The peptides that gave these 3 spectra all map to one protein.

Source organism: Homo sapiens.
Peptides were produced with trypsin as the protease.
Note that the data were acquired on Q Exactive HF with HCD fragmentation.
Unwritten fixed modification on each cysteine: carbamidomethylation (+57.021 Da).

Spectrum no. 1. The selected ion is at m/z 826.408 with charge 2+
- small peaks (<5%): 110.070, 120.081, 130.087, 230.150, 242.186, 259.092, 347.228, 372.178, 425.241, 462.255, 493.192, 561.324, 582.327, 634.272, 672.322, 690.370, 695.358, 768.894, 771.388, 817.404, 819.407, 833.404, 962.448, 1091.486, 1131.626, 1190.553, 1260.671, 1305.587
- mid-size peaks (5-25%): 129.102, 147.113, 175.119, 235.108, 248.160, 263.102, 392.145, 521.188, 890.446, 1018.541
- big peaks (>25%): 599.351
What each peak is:
| m/z | ion |
|---|---|
| 147.113 | y1+ |
| 248.160 | y2+ |
| 347.228 | y3+ |
| 462.255 | y4+ |
| 561.324 | y5+ |
| 690.370 | y6+ |
| 819.407 | y7+ |
| 890.446 | y8+ |
| 1018.541 | y9+ |
| 1131.626 | y10+ |
| 1260.671 | y11+ |
| 695.358 | y12++ |
| 768.894 | y13++ |
| 263.102 | b2+ |
| 392.145 | b3+ |
| 521.188 | b4+ |
| 634.272 | b5+ |
| 833.404 | b7+ |
| 962.448 | b8+ |
| 1091.486 | b9+ |
| 1190.553 | b10+ |
| 1305.587 | b11+ |
| 129.102 | y1-H2O+ |
| 130.087 | y1-NH3+ |
| 230.150 | y2-H2O+ |
| 235.108 | a2+ |
| 493.192 | a4+ |
| 817.404 | precursor-H2O++ |
| 242.186 | int. LK |
| 259.092 | int. EE |
| 372.178 | int. EEL |
| 120.081 | imm(F) |
Proposed peptide: DFEELKAEEVDVTK
How sure: 99%
Alternatives: none in contention

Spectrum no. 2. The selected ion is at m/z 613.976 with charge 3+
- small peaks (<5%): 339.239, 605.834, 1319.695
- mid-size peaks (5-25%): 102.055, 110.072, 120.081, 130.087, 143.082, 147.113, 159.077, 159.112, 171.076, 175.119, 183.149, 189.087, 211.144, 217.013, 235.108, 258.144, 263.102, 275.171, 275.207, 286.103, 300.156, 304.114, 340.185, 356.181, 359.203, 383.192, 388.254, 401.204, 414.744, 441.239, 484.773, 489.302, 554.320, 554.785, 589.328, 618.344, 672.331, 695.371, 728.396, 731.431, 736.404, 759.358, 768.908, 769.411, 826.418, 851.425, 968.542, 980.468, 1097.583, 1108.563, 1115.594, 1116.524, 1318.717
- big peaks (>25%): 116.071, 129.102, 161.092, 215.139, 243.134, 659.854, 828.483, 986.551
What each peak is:
| m/z | ion |
|---|---|
| 147.113 | y1+ |
| 275.207 | y2+ |
| 589.328 | y5+ |
| 736.404 | y6+ |
| 851.425 | y7+ |
| 980.468 | y8+ |
| 1108.563 | y9+ |
| 554.785 | y9++ |
| 659.854 | y11++ |
| 695.371 | y12++ |
| 768.908 | y13++ |
| 826.418 | y14++ |
| 189.087 | b2+ |
| 304.114 | b3+ |
| 129.102 | y1-H2O+ |
| 130.087 | y1-NH3+ |
| 258.144 | y4-NH3++ |
| 171.076 | b2-H2O+ |
| 286.103 | b3-H2O+ |
| 161.092 | a2+ |
| 339.239 | int. PIK |
| 102.055 | imm(E) |
| 120.081 | imm(F) |
| 769.411 | y13++ iso1 |
Proposed peptide: STDFAPIKEDFGQEKK
How sure: 99%
Alternatives: none in contention
Likely interfering peptide: IEGTPLETIQK, 2+, precursor 614.84. Ions: b2+ 243.134, y2+ 275.171, b3+ 300.156, y3+ 388.254, b4+ 401.204, y4+ 489.302, y5+ 618.344, y6+ 731.431, y7+ 828.483, y9+ 986.551, y10+ 1115.594

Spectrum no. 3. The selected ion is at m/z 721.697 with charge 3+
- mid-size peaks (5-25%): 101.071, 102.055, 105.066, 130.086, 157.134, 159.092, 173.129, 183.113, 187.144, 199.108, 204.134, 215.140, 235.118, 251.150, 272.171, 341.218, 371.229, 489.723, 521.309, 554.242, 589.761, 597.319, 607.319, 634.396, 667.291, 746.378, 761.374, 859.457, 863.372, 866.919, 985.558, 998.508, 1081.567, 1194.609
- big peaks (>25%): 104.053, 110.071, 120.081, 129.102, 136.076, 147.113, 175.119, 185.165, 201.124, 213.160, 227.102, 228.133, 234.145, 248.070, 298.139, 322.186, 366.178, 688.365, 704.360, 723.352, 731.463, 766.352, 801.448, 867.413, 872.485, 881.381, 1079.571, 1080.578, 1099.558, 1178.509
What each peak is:
| m/z | ion |
|---|---|
| 147.113 | y1+ |
| 204.134 | y2+ |
| 688.365 | y6+ |
| 801.448 | y7+ |
| 872.485 | y8+ |
| 985.558 | y9+ |
| 235.118 | b2+ |
| 667.291 | b6+ |
| 766.352 | b7+ |
| 881.381 | b8+ |
| 489.723 | b9++ |
| 554.242 | b10++ |
| 1178.509 | b11+ |
| 589.761 | b11++ |
| 866.919 | b16++ |
| 129.102 | y1-H2O+ |
| 130.086 | y1-NH3+ |
| 863.372 | b8-H2O+ |
| 298.139 | int. PEA |
| 101.071 | imm(Q) |
| 102.055 | imm(E) |
| 104.053 | imm(M) |
| 110.071 | imm(H) |
Proposed peptide: HPDVSMVDPEALAIEQNLGK
How sure: 99%
Alternatives: none in contention

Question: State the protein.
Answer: Microtubule-associated protein 1B (MAP1B, P46821).